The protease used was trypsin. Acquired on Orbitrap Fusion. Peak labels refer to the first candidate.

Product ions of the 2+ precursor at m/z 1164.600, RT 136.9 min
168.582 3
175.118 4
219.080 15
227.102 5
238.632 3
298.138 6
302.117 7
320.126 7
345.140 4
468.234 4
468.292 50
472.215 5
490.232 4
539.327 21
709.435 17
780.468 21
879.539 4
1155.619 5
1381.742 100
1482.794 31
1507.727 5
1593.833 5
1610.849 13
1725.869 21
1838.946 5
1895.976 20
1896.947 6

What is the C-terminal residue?
Arginine (R)

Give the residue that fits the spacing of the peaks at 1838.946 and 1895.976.
Observed 57.030, residue mass 57.021, matched to glycine (G).

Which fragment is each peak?
175.118 y1
468.292 y4
539.327 y5
709.435 y7
780.468 y8
879.539 y9
1381.742 y13
1482.794 y14
1610.849 y15
1725.869 y16
1838.946 y17
1895.976 y18
219.080 b2
320.126 b3
490.232 b5
1593.833 y15-NH3
302.117 b3-H2O
472.215 b5-H2O
227.102 internal PE
345.140 internal DQT

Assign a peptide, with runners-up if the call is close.
M[Oxidation]ATLGLDQTPEEFVAGLAPPVR
Estimated probability: 0.99

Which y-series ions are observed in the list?
y1, y4, y5, y7, y8, y9, y13, y14, y15, y16, y17 and y18.